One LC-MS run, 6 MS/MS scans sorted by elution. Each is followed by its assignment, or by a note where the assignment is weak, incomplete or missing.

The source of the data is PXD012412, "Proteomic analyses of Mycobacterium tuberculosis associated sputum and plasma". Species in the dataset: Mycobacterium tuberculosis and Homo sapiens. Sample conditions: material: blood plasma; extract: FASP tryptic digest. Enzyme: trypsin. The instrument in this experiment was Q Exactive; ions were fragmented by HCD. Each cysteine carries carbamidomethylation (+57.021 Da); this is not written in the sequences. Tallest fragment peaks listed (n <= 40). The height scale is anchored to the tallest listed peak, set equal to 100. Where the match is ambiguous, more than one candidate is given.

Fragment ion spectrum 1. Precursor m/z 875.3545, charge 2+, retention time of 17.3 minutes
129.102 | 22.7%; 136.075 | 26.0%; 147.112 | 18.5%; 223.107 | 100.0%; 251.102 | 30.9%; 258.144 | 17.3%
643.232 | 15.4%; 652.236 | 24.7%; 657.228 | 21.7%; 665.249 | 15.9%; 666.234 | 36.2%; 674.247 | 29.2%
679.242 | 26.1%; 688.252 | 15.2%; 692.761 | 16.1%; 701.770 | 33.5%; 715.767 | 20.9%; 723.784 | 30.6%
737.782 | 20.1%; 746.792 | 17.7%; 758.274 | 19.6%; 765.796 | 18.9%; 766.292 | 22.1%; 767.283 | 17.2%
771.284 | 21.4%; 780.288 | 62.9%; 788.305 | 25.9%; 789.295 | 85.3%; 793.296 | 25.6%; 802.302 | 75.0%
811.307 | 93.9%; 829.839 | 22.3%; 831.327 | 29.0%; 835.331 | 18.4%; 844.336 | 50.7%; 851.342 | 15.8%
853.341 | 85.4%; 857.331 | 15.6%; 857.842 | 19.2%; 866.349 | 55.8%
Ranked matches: unknown

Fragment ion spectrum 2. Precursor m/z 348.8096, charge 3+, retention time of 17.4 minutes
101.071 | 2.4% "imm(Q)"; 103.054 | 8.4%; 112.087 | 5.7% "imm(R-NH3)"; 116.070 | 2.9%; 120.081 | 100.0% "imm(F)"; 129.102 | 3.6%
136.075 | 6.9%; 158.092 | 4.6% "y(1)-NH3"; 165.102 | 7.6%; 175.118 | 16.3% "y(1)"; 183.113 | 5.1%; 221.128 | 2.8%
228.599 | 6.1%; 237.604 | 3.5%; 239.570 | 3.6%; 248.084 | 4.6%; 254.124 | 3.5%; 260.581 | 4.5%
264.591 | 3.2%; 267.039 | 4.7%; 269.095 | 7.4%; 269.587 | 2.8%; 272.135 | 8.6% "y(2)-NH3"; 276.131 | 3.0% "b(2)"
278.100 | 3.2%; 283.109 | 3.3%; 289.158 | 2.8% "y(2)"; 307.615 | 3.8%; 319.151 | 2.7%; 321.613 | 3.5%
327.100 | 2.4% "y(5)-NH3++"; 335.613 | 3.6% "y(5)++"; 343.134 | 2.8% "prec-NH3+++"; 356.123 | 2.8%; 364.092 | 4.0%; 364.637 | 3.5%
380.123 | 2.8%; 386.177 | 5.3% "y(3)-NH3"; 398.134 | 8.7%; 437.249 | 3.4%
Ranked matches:
- FQVDNNNR plus a calcium ion in place of two protons (+37.947 Da), site not determined - 90%
Source protein: Alpha-2-macroglobulin (A2M, P01023)
Residues: 1290-1297

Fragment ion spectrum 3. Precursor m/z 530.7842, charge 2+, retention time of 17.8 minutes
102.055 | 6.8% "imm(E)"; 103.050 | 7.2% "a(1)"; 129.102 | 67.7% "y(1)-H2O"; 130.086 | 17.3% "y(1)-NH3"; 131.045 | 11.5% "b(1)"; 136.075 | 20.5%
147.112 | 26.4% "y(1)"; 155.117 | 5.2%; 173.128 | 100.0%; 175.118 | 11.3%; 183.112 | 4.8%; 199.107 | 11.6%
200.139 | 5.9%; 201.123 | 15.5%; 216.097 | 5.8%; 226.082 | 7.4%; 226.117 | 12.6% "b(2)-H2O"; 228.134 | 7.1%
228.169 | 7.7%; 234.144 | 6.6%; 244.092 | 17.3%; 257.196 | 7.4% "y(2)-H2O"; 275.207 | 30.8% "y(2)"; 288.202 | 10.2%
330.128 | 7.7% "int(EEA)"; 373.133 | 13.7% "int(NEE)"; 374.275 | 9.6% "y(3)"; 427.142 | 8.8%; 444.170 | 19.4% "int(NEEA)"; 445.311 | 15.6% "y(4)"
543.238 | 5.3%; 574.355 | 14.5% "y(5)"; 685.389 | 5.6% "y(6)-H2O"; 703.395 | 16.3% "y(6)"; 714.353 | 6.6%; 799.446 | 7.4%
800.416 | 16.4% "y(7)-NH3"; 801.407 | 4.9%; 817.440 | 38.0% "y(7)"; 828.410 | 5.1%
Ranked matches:
- (+43.01)-SLNEEAVKK - 90%
Mass error: -2.1 ppm
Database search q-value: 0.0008
Source protein: Alpha-2-macroglobulin (A2M, P01023)
Residues: 1169-1177

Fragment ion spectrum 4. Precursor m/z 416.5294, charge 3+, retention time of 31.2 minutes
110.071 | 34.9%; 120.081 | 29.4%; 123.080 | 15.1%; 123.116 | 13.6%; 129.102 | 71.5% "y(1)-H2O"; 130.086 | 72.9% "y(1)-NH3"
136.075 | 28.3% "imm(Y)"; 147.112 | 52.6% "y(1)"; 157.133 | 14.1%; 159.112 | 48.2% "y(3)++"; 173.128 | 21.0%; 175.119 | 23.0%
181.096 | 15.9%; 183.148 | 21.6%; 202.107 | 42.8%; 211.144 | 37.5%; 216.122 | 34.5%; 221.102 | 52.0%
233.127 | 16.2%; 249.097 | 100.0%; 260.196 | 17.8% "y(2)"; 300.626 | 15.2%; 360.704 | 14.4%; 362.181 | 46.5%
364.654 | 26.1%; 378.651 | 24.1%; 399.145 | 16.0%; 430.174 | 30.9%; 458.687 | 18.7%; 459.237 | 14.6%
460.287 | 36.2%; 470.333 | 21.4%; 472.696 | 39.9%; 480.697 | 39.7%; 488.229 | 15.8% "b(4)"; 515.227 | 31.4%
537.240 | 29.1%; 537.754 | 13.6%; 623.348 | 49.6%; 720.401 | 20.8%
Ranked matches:
- MRAELEYGLK with a calcium ion in place of two protons (+37.947 Da); the site is not settled - 40%

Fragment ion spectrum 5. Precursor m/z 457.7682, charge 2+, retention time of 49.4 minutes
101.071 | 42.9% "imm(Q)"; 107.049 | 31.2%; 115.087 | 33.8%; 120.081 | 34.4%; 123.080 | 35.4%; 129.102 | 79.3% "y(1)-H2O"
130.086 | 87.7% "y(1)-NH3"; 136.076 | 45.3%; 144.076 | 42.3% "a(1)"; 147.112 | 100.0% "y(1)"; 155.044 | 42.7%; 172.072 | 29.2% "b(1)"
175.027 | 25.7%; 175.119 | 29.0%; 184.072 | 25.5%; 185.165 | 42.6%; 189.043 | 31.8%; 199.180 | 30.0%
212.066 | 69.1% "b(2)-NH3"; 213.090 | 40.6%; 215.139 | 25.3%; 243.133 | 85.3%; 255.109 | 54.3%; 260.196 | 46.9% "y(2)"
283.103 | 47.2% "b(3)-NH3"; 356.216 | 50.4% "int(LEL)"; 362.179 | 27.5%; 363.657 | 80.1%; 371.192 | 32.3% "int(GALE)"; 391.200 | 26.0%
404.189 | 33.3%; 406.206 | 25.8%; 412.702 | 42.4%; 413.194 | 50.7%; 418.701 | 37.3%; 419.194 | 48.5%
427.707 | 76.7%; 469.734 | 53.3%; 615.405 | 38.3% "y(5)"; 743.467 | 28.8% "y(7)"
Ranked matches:
- (+43.01)-QGALELIK - 70%

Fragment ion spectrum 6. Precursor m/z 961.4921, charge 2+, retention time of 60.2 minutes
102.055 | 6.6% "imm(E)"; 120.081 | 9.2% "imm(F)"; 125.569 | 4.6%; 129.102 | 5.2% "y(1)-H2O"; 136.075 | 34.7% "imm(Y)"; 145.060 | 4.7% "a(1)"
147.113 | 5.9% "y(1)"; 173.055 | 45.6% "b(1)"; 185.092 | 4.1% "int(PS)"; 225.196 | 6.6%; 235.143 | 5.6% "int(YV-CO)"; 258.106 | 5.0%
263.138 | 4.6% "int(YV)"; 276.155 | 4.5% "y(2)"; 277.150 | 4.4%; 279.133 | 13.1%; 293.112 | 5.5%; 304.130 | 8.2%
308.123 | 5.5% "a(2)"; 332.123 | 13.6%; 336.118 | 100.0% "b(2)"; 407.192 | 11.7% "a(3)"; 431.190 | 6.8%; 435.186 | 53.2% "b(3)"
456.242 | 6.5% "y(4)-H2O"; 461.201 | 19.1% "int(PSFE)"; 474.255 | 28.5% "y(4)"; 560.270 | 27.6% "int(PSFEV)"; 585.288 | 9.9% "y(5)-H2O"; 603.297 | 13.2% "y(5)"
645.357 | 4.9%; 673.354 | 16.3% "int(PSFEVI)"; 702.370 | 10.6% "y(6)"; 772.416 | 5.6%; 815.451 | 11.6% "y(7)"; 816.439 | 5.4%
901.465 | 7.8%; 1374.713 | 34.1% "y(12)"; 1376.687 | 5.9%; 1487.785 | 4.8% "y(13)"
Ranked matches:
- (+43.01)-EYVLPSFEVIVEPTEK - 90%
Mass error: -1.3 ppm
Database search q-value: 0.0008
Source protein: Complement C3 (C3, P01024)
Residues: 226-241